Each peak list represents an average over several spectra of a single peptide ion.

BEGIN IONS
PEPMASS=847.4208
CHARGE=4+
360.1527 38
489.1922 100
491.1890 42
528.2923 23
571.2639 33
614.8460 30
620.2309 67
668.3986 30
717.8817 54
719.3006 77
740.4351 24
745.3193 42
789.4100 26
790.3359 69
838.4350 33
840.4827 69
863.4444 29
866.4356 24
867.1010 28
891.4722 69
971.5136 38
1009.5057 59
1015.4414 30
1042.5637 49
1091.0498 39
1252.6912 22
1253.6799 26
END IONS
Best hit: DIMEMVAPAGPMYQAGTLSGNPLAMTAGIHTLK (confidence 90%)
Modifications: none; Chemical formula: C147H240N38O45S4; Explained intensity: 64%; Backbone bonds with an ion: 12 of 32
Fragment matches:
  489.1922 b_4
  719.3006 b_6
  790.3359 b_7
  840.4827 y_8
  891.4722 y_18(2+)
  620.2309 b_5
  1042.5637 y_10
  491.1890 internal-MEMV
  971.5136 y_9
  360.1527 b_3
  1015.4414 b_10
  668.3986 y_6
  1253.6799 y_12 iso1
  866.4356 y_26(3+)
  1252.6912 y_12

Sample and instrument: This one is from Zea mays. The technique used to fragment the peptides was CID.